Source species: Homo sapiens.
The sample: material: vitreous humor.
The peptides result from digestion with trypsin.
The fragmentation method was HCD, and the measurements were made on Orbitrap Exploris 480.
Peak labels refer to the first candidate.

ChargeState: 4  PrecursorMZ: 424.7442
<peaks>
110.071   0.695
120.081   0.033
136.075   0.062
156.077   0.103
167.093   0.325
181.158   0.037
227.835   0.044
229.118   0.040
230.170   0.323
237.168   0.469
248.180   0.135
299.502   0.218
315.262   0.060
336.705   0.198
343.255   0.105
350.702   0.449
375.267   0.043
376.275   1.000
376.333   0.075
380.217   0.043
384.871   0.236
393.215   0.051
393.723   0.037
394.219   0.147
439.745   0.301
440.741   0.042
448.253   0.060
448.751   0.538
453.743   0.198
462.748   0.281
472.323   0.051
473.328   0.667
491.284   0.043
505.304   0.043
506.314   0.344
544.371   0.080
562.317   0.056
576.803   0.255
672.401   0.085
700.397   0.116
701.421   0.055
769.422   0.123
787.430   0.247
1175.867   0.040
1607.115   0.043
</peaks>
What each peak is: 110.07 is H immonium, 136.08 is Y immonium, 229.12 is int(ID), 230.17 is tag ion, 237.17 is y2++, 315.26 is a1+, 343.26 is b1+, 350.70 is b3++, 376.28 is y1+, 384.87 is b7+++, 394.22 is b4++, 453.74 is b5-H2O++, 462.75 is b5++, 473.33 is y2+, 506.31 is b2+, 576.80 is b7++, 672.40 is a3+, 700.40 is b3+, 769.42 is b4-H2O+, 787.43 is b4+
Best hit: (+229.16)-IYH(+57.02)SHIDAPK(+229.16) (0.90)
Error: -1.9 ppm
Bond coverage: 8 of 9
Protein: Ceruloplasmin (CP, P00450)
Protein positions: 178-187
Taxon: Homo sapiens
Observed mass: 1694.948 Da
Residues whose order the peaks leave open: I6-D7